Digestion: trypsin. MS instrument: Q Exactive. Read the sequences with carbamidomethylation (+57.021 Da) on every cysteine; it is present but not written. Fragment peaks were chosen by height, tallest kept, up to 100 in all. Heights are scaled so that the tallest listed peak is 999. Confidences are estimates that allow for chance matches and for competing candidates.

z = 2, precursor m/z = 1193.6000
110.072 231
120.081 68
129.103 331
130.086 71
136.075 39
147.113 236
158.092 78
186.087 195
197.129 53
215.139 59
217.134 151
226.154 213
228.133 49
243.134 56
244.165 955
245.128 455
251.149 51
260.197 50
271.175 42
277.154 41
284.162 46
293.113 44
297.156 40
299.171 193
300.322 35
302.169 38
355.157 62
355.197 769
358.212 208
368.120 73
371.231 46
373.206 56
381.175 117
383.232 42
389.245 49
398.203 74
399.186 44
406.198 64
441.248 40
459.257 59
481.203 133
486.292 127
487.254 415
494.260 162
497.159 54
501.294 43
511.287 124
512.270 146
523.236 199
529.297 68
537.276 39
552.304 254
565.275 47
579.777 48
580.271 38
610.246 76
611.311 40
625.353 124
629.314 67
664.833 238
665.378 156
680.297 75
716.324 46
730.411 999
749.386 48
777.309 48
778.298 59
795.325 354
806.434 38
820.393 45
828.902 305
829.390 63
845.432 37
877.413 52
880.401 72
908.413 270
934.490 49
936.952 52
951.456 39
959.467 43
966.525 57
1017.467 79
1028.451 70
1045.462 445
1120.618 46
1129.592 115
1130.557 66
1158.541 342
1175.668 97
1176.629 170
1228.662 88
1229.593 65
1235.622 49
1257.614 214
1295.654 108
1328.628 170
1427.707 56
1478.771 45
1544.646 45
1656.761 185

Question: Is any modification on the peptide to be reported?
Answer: No, none to report.

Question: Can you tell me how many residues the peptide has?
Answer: It has 21 residues.

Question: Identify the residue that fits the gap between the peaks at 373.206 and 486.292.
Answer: With a residue mass of 113.084, leucine or isoleucine (L/I) matches the gap of 113.086.

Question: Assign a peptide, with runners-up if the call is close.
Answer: NAIEHDDIHIVAVNDPFIEPK (firm, 99%)

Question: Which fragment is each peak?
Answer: y1 at 147.113 | y2 at 244.165 | y3 at 373.206 | y4 at 486.292 | y6 at 730.411 | y7 at 845.432 | y8 at 959.467 | y10 at 1129.592 | y11 at 1228.662 | y13 at 1478.771 | b2 at 186.087 | b3 at 299.171 | b5 at 565.275 | b6 at 680.297 | b7 at 795.325 | b8 at 908.413 | b9 at 1045.462 | b10 at 1158.541 | b10²⁺ at 579.777 | b11 at 1257.614 | b11²⁺ at 629.314 | b12²⁺ at 664.833 | b13 at 1427.707 | b15²⁺ at 828.902 | b16²⁺ at 877.413 | y1-H2O at 129.103 | y1-NH3 at 130.086 | y2-H2O at 226.154 | y3-H2O at 355.197 | b7-H2O at 777.309 | b7-NH3 at 778.298 | b9-NH3 at 1028.451 | b15-NH3²⁺ at 820.393 | a2 at 158.092 | a3 at 271.175 | a5 at 537.276 | a9 at 1017.467 | a10 at 1130.557 | internal IE-CO at 215.139 | internal PF-CO at 217.134 | internal IE at 243.134 | internal PF at 245.128 | internal IH at 251.149 | internal PFI at 358.212 | internal HDD at 368.120 | internal HDDI at 481.203 | internal PFIE at 487.254 | internal EHDD at 497.159 | imm. H at 110.072 | imm. F at 120.081